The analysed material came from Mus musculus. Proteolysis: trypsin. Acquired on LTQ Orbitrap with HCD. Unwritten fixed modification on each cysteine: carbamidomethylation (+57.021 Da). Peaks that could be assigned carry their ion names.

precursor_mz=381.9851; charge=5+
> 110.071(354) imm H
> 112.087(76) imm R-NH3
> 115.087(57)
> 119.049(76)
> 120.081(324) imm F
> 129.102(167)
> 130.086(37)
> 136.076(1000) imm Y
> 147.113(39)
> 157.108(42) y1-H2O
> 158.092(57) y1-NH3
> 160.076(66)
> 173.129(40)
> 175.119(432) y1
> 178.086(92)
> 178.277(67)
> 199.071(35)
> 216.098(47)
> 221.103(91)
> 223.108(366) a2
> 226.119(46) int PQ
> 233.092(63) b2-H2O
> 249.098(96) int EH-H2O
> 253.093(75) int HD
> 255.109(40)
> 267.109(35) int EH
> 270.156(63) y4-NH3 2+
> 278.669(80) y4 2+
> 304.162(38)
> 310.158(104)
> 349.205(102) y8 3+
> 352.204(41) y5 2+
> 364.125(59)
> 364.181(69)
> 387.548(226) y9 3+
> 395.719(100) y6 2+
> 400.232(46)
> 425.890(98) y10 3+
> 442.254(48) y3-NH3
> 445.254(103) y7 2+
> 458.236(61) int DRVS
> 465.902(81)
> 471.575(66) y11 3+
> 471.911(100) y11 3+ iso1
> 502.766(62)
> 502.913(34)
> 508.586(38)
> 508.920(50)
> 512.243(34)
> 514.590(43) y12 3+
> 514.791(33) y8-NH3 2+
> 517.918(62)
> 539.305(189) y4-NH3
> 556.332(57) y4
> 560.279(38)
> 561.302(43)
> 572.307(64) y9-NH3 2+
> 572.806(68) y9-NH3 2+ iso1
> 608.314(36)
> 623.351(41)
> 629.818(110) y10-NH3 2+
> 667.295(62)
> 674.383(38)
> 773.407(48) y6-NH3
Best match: SYNEHDDRVSFPQRR, probability 0.99
Mods: none; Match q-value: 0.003; Residues whose order the peaks leave open: S1-N3, P12-R14